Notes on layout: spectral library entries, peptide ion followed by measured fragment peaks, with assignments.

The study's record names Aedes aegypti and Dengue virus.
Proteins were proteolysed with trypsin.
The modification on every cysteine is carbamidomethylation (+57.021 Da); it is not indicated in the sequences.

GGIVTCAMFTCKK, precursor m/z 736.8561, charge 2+
102.055 54
110.071 224
119.081 55
120.080 84 = imm F
129.102 567 = y(1)-H2O
130.086 68 = y(1)-NH3
133.043 78 = imm C(cam)
136.075 28
147.113 154 = y(1)
171.076 29
173.128 77 = internal VT-CO
175.118 65
187.143 50
200.139 146 = a(3)
201.123 130 = internal VT
204.133 54
209.139 27
228.134 971 = b(3)
232.075 35 = internal CA
234.089 27 = internal TC-CO
237.135 27
239.113 62
242.113 57
244.165 34
258.144 53
262.086 134 = internal TC
272.160 27
275.207 70 = y(2)
276.154 27
289.132 148 = internal CK
299.207 189 = a(4)
301.185 33
311.170 72
327.202 113 = b(4)
329.179 70
333.120 89 = internal TCA
363.113 57 = internal CAM
390.178 68 = internal TCK
409.151 35 = internal FTC
410.239 63 = b(5)-H2O
428.249 82 = b(5)
435.238 247 = y(3)
440.262 48
462.226 101
523.231 90 = y(8)²⁺
530.239 31
536.285 264 = y(4)
573.756 155 = y(9)²⁺
593.217 30
614.286 28 = y(10)-H2O²⁺
623.287 69 = y(10)²⁺
629.300 56
683.351 219 = y(5)
700.338 31
719.368 29
769.353 56
787.370 26
814.393 350 = y(6)
885.429 453 = y(7)
1045.461 579 = y(8)
1055.491 29
1128.478 55
1146.509 999 = y(9)
1245.579 254 = y(10)
Est. probability: 99%

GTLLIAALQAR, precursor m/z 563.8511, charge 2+
84.045 66 = imm Q-NH3
84.081 86
86.097 999 = imm L/I
102.055 93
110.071 62
120.081 102
129.102 101
136.075 726
173.092 94
175.119 108 = y(1)
197.128 57
199.180 110
201.087 719
201.123 113
205.097 59
207.112 176
215.139 105
223.107 626
225.123 82
227.175 88
233.092 61
235.107 318
243.133 154
251.102 690
254.149 536 = b(3)-H2O
272.160 227 = b(3)
291.134 54
291.170 109
294.145 73
297.144 69
304.128 278
312.155 205
314.170 344
317.112 57
319.128 150
319.165 94
322.139 643
330.166 59
346.176 231
357.249 73 = a(4)
364.149 162
364.188 87
374.213 61 = y(3)
383.192 102
385.244 105 = b(4)
388.149 68
390.201 81
401.202 55
405.175 52
406.160 67
423.187 79
429.212 55
432.212 55
433.170 92
435.223 53
451.181 175
487.298 104 = y(4)
518.259 76
519.243 52
546.254 59
558.334 247 = y(5)
629.371 690 = y(6)
742.455 586 = y(7)
855.539 180 = y(8)
Est. probability: 99%

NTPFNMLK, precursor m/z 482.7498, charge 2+
69.045 187
69.070 83
70.066 593 = imm P
71.086 129
72.081 219
74.060 486 = imm T
84.044 149
84.081 309 = imm K-NH3
85.065 86
86.097 619 = imm L/I
87.055 233 = a(1)
89.060 208
95.086 288
97.065 380
99.044 245
99.080 134
101.060 145
104.053 178 = imm M
104.107 256
107.085 202
109.065 136
109.101 336
111.080 132
113.059 197
115.075 77
120.081 475 = imm F
121.101 222
123.041 541
123.080 757
123.117 173
125.095 84
129.065 271
129.102 324 = y(1)-H2O
130.086 252 = y(1)-NH3
135.116 88
136.075 135
137.057 288
137.095 172
139.075 190
143.081 699
147.112 351 = y(1)
149.132 152
171.076 579
174.127 396
179.105 80
181.098 105
184.073 914
188.102 999 = a(2)
195.137 228
209.091 75
216.097 301 = b(2)
217.133 166
237.108 186
239.124 77
246.090 81
260.196 87 = y(2)
334.237 183
359.170 683 = internal PFN
375.205 252 = y(6)²⁺
462.217 158
490.207 355 = internal PFNM
505.278 259 = y(4)
652.347 377 = y(5)
749.397 727 = y(6)
Est. probability: 99%

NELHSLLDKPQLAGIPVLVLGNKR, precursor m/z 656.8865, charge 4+
185.165 107
190.118 137
197.128 183 = internal PV
216.098 68 = a(2)
226.118 176 = internal PQ
233.164 180
244.092 191 = b(2)
248.160 145
261.159 133
274.139 299
291.165 239
294.184 213 = y(5)²⁺
301.113 74
310.212 114 = internal IPV
326.109 112
343.719 100 = y(6)²⁺
357.176 81 = b(3)
395.229 146
400.265 77 = y(7)²⁺
412.146 114
437.140 71
474.278 857 = y(4)
494.234 128 = b(4)
498.322 227 = y(9)²⁺
508.315 80
551.329 142
552.340 82
559.215 106
566.368 168
570.339 67 = y(5)-NH3
571.309 116
580.342 92 = internal PQLAGI
581.263 82 = b(5)
587.361 999 = y(5)
662.324 118
676.336 69 = b(6)-H2O
686.430 767 = y(6)
694.343 87
694.413 88
708.451 70
713.436 84
716.888 314
744.323 77
757.424 112
758.909 345 = b(14)²⁺
799.514 631 = y(7)
801.449 204
806.441 72 = b(15)-H2O²⁺
807.437 231 = b(7)
815.451 504 = b(15)²⁺
823.468 107
841.482 165
854.959 188
856.969 79
857.424 100
863.981 66 = b(16)²⁺
875.423 112
877.388 75
898.581 126 = y(8)
913.512 176 = b(17)²⁺
922.461 220 = b(8)
968.514 110
995.636 421 = y(9)
1025.474 69
Est. probability: 99%